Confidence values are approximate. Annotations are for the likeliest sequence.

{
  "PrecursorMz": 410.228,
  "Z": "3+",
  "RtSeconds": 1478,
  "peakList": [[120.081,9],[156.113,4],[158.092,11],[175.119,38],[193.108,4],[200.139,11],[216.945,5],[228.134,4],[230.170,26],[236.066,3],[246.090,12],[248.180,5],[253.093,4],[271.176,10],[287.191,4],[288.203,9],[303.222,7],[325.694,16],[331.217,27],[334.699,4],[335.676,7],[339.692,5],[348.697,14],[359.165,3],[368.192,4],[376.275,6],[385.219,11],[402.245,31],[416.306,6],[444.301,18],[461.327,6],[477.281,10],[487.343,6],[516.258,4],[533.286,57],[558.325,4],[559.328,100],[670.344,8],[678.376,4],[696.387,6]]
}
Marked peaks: [(175.119, "y1"), (288.203, "y2"), (402.245, "y3"), (533.286, "y4"), (670.344, "y5"), (335.676, "y5++"), (331.217, "b1"), (444.301, "b2"), (559.328, "b3"), (696.387, "b4"), (348.697, "b4++"), (158.092, "y1-NH3"), (271.176, "y2-NH3"), (385.219, "y3-NH3"), (516.258, "y4-NH3"), (678.376, "b4-H2O"), (339.692, "b4-H2O++"), (303.222, "a1"), (416.306, "a2"), (200.139, "int NL-CO"), (228.134, "int NL"), (246.090, "int MN"), (253.093, "int DH"), (230.170, "cleaved tag")]
Best candidate: (tmt)-TLDHMNLR
Est. probability: 99%
Elemental formula: C49[13C]4H90N15[15N]O15S; Calculated monoisotopic mass: 1227.6597 Da; Bond coverage: 7 of 7; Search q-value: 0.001; From protein: Hemocyanin type 1 (A0A7R6RYX0); Observed mass: 1227.662 Da; Order taken from the database: none

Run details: The sample was sourced from Haliotis discus hannai. Experimental condition: run type: fraction series; material: cerebral ganglion; time of day: 00:00 (group D) and 12:00 (group L) mixed in TMT set. Protein digestion was performed with trypsin. Instrument: LTQ FT; fragmentation: HCD.